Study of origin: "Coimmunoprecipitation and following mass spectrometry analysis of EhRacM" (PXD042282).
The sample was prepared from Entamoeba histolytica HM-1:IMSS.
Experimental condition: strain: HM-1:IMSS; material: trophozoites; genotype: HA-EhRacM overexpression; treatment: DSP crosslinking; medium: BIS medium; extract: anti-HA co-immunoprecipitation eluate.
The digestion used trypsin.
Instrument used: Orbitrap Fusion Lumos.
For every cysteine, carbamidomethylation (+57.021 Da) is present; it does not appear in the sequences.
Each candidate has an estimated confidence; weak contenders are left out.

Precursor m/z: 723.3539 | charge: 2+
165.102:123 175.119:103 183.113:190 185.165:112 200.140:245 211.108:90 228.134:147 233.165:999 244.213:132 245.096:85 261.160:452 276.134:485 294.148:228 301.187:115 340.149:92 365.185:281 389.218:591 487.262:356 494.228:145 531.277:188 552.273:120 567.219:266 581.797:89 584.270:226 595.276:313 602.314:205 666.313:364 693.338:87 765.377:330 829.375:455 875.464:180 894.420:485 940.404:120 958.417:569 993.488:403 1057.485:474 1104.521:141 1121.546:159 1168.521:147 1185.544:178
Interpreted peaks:
- int(QV-CO), 200.140
- int(QV), 228.134
- a2, 233.165
- b2, 261.160
- int(FQ), 276.134
- y2, 294.148
- y3-CH4SO, 301.187
- y3, 365.185
- b3, 389.218
- y4, 494.228
- y5-CH4SO, 531.277
- y10-H2O(2+), 584.270
- y5, 595.276
- y6-CH4SO, 602.314
- y6, 666.313
- y7-CH4SO, 765.377
- y7, 829.375
- y8-CH4SO, 894.420
- y8-H2O, 940.404
- y8, 958.417
- y9-CH4SO, 993.488
- y9, 1057.485
- y10-CH4SO, 1121.546
- y10-NH3, 1168.521
- y10, 1185.544
Interpretation: LFQVEYATEAM[Oxidation]K, probability 99%
Modified residues: oxidation on M11; Molecular formula: C65H100N14O21S; Matched intensity: 79%; Backbone bonds with an ion: 9 of 11; From protein: Proteasome subunit alpha type-5 (EHI_004760, Q94561); Residues: 21-32; Order not fixed by the main ion series: L1-F2, M11-K12